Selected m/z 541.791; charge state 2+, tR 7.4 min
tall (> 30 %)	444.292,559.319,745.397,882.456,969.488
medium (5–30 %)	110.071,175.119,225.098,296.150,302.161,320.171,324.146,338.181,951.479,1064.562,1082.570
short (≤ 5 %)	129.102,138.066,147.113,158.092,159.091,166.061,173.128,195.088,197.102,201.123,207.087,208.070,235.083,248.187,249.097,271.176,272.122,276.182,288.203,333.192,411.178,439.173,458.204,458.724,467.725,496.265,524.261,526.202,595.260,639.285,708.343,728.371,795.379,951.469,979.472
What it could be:
- ISHWDGVIR (confidence 0.99)
PTMs: none; Chemical formula: C49H75N15O13; Measured neutral mass: 1081.567 Da
Peaks accounted for: 175.119: y1, 288.203: y2, 444.292: y4, 559.319: y5, 745.397: y6, 882.456: y7, 969.488: y8, 201.123: b2, 338.181: b3, 524.261: b4, 639.285: b5, 795.379: b7, 158.092: y1-NH3, 271.176: y2-NH3, 728.371: y6-NH3, 951.479: y8-H2O, 320.171: b3-H2O, 173.128: a2, 496.265: a4, 1082.570: precursor, 197.102: int. SH-CO, 207.087: int. SH-H2O, 225.098: int. SH, 272.122: int. DGV, 296.150: int. HW-CO, 324.146: int. HW, 411.178: int. SHW, 439.173: int. HWD, 458.204: int. WDGV, 526.202: int. SHWD, 110.071: Imm-H, 159.091: Imm-W

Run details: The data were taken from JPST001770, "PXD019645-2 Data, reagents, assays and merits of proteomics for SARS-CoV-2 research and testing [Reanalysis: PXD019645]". Cell line proteomes, deep-scale with peptide fractionation; LC-MS/MS on an Orbitrap Fusion Lumos; reanalysed with MaxQuant. Protein cleavage by trypsin. These spectra were measured on Orbitrap Fusion Lumos.